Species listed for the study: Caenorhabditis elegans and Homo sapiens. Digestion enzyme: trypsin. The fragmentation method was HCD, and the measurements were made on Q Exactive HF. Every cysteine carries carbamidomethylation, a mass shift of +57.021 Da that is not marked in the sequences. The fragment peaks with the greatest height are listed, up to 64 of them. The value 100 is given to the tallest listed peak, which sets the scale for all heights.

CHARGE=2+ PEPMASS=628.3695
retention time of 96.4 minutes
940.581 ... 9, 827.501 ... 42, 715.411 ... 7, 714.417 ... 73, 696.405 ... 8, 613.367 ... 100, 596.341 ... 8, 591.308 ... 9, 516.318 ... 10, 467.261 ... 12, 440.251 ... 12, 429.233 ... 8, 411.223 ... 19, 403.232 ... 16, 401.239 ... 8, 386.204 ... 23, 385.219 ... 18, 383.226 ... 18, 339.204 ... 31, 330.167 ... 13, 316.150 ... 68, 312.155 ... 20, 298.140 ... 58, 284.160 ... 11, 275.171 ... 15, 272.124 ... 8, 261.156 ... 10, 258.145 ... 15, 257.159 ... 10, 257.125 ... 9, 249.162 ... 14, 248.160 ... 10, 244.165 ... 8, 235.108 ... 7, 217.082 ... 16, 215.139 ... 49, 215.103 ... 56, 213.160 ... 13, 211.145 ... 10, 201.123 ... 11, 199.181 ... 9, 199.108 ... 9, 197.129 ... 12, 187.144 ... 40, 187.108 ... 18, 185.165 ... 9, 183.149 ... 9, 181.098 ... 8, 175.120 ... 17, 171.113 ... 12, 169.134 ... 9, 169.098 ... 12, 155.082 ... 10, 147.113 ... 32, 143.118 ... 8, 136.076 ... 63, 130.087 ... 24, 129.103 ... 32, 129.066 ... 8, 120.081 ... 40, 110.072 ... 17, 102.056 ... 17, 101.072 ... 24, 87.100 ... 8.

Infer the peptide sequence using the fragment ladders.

Precursor record: m/z 628.3695 | charge 2+ | neutral mass 1254.724 Da.

The y-ion series, read from the C-terminus, with a start of 19.018 (water plus a proton):
y1 147.113: +128.095 = K
y2 275.171: +128.058 = Q
y3 403.232: +128.061 = Q
y4 516.318: +113.086 = L/I
y5 613.367: +97.049 = P
y6 714.417: +101.050 = T
y7 827.501: +113.084 = L/I
y8 940.581: +113.080 = L/I
Gap between the last y ion and the whole peptide (MH+): 315.15 = an unassigned stretch

b series, read from the N-terminus, starting from a proton (1.007):
b2 215.103: +214.096 = a mass that would fit D + V
b3 316.150: +101.047 = T
b4 429.233: +113.083 = L/I

Result: [gap 214.096]TLLTPLQQK, incomplete where a mass is shown. L stands for leucine or isoleucine, which have the same mass.

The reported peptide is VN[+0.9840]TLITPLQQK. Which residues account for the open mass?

The gap of 214.096 is VN[+0.9840], calculated 214.095.
Its calculated mass is 1254.718 Da, and the precursor gives 1254.724.

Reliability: high
Identified fragments:
101.07,imm(Q)
129.10,y1-H2O
130.09,y1-NH3
147.11,y1
171.11,internal TP-CO
181.10,internal TP-H2O
183.15,internal PL-CO
187.11,a2
187.14,internal TL-CO
197.13,internal TL-H2O
199.11,internal TP
211.15,internal PL
215.10,b2
215.14,internal TL
217.08,internal N[+0.9840]T
257.13,internal QQ
257.16,y2-H2O
258.15,y2-NH3
275.17,y2
298.14,b3-H2O
312.16,internal N[+0.9840]TL-H2O
316.15,b3
330.17,internal N[+0.9840]TL
339.20,internal PLQ
385.22,y3-H2O
386.20,y3-NH3
401.24,a4
403.23,y3
411.22,b4-H2O
429.23,b4
440.25,internal TPLQ
467.26,internal PLQQ
516.32,y4
596.34,y5-NH3
613.37,y5
696.41,y6-H2O
714.42,y6
827.50,y7
940.58,y8